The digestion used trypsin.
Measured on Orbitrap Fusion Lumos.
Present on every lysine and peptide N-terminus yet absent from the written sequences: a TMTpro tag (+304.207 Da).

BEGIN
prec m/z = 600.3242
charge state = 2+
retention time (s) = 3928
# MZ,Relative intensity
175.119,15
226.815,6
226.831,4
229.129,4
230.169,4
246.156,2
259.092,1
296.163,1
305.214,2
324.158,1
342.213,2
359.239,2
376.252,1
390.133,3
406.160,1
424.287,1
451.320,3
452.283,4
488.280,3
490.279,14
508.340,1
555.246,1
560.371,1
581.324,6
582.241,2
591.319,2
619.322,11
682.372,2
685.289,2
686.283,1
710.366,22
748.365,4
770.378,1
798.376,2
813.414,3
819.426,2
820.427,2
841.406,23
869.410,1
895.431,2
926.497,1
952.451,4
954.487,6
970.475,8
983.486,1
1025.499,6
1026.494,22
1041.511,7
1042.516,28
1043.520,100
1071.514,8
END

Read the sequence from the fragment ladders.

The precursor ion at m/z 600.3242 carries charge 2+, so its neutral mass is 1198.634 Da.

For the y series, read from the C-terminus and start from water plus a proton (19.018):
y1 175.119: +156.101 = R
y2 246.156: +71.037 = A
y3 359.239: +113.083 = L/I
y4 490.279: +131.040 = M
y5 619.322: +129.043 = E
y6 748.365: +129.043 = E
Step from the final y ion to the whole peptide (MH+): 451.28 = F with the terminal +304.21

b series, reading in from the N-terminus, initial value a proton (1.007):
b1 452.283: +451.276 = F with the terminal +304.21
b2 581.324: +129.041 = E
b3 710.366: +129.042 = E
b4 841.406: +131.040 = M
b5 954.487: +113.081 = L/I
End of the b ladder to MH+ - H2O: 227.14 = perhaps A + R, or L/I + N, or Q + V (order unknown)

Result: FEEMIAR, 1198.634 Da (calculated). The masses do not tell L from I, so that choice is not read from the ladders.

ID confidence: 99%
Peak annotations: 841.406 -> b4; 710.366 -> b3; 175.119 -> y1; 490.279 -> y4; 619.322 -> y5; 954.487 -> b5; 581.324 -> b2; 452.283 -> b1; 748.365 -> y6; 229.129 -> y2-NH3; 813.414 -> a4; 390.133 -> EEM internal; 246.156 -> y2; 305.214 -> intact tag; 342.213 -> y3-NH3; 682.372 -> a3; 359.239 -> y3; 591.319 -> prec-H2O^2; 424.287 -> a1; 926.497 -> a5